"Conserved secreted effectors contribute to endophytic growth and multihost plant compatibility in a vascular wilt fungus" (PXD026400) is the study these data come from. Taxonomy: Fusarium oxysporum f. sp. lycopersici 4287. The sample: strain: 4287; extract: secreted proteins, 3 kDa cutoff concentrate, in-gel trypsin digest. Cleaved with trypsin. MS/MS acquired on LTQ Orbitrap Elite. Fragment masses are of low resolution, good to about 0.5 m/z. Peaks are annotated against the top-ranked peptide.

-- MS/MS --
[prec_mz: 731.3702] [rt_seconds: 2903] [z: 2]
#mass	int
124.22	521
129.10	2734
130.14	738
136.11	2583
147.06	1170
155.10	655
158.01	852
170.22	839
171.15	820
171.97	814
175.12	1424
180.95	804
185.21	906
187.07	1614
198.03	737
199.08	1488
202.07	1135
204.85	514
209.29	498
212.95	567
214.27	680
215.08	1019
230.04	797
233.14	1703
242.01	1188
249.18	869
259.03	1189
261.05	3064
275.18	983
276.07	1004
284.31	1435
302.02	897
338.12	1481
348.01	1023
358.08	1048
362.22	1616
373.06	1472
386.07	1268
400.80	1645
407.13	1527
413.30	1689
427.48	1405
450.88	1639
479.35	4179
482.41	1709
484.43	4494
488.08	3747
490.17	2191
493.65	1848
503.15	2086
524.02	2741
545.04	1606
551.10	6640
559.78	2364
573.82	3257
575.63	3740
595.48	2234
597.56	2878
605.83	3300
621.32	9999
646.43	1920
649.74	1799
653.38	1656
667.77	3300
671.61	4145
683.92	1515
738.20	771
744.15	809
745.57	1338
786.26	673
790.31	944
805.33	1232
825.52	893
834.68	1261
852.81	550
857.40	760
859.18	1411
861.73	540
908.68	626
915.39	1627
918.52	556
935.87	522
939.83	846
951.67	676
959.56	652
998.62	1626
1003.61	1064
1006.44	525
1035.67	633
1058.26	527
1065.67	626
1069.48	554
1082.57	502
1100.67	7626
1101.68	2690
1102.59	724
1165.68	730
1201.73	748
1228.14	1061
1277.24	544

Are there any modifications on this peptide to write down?
No, none to report.

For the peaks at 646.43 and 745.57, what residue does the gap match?
The match is valine (V): gap 99.14, residue mass 99.07.

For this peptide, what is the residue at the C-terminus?
Arginine (R)

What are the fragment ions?
175.12 is y1, 233.14 is a2, 261.05 is b2, 362.22 is b3, 551.10 is y11²⁺, 646.43 is y6, 745.57 is y7, 1003.61 is y10, 1082.57 is y11-H2O, 1100.67 is y11, 1201.73 is y12

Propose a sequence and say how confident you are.
YPTPGSNVATLGER [0.99]

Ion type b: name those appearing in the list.
b2 and b3.

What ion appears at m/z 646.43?
Ion y6 is the peak at m/z 646.43: the last 6 residues (ATLGER), charge 1+.

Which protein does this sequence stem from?
3-phytase (FOXG_00526, A0A0J9U6N3), residues 192 to 205.